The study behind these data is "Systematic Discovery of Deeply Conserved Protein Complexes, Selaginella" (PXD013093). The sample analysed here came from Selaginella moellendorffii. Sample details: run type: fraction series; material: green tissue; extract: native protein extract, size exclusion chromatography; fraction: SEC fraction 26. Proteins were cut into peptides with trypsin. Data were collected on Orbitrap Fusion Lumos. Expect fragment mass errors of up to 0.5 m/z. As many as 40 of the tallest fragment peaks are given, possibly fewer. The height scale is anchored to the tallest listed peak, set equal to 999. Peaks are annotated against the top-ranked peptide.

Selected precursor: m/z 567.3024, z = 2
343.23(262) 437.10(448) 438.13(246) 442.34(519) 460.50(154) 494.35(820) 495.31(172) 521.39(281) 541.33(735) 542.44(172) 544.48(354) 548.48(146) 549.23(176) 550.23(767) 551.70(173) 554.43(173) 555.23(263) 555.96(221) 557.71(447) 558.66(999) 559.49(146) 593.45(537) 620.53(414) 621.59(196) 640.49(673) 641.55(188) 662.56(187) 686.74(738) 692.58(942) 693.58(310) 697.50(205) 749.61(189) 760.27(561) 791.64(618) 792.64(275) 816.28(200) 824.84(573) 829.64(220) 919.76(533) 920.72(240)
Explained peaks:
- b4, 343.23
- y3, 437.10
- b5, 442.34
- y9^2, 460.50
- y4, 494.35
- y4 iso1, 495.31
- b6, 541.33
- b6 iso1, 542.44
- p-H2O^2, 558.66
- y5, 593.45
- b7, 640.49
- b7 iso1, 641.55
- y6, 692.58
- y6 iso1, 693.58
- b8, 697.50
- y7, 791.64
- y7 iso1, 792.64
- y9, 919.76
- y9 iso1, 920.72
Matches:
  DVGAVVVGFDR [very strong]
Mods: none; Share of listed intensity explained: 57%; Cleavages seen: 6 of 10; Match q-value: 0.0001; Residues the ladder does not order: D1-V2, G3-A4, F9-R11